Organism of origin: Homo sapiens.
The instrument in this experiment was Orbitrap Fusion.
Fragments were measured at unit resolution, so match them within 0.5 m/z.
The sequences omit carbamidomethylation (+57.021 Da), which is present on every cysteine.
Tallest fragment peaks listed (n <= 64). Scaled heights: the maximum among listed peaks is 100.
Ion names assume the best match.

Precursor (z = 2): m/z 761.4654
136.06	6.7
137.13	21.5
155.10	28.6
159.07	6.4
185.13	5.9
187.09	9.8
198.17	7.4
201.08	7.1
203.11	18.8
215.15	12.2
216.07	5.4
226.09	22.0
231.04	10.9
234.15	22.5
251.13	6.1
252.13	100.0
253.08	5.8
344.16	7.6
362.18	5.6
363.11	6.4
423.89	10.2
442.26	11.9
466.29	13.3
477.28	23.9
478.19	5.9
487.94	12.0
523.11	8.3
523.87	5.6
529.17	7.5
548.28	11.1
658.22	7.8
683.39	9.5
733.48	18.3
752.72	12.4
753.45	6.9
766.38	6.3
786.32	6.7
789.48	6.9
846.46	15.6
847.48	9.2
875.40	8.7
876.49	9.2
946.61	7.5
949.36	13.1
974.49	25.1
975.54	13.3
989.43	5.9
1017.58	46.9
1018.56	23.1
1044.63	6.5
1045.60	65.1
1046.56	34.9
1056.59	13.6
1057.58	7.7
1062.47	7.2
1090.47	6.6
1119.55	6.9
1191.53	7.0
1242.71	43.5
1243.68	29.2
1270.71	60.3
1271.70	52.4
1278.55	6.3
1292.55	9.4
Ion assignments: y_1 155.10 | y_2 252.13 | y_4 477.28 | y_5 548.28 | y_7 789.48 | y_10 1056.59 | b_2 187.09 | b_4 466.29 | b_7 733.48 | b_8 846.46 | b_8^2 423.89 | b_9 974.49 | b_9^2 487.94 | b_10 1045.60 | b_12 1270.71 | y_1-18 137.13 | y_2-18 234.15 | y_3-18 362.18 | y_3-17 363.11 | a_2 159.07 | a_9 946.61 | a_10 1017.58 | a_12 1242.71 | precursor-18^2 752.72 | y_4+i 478.19 | b_8+i 847.48 | b_9+i 975.54 | b_10+i 1046.56 | y_10+i 1057.58 | b_12+i 1271.70
Candidate: SVLR[+10.0083]PAVLQAPQPK[+8.0142] (firm)
Modified residues: a heavy SILAC label on R4 and a heavy SILAC label on K14; Molecular formula: C56[13C]12H118N14[15N]6O18; Precursor mass error: +0.3 ppm; Source protein: Ran-binding protein 3 (RANBP3, Q9H6Z4)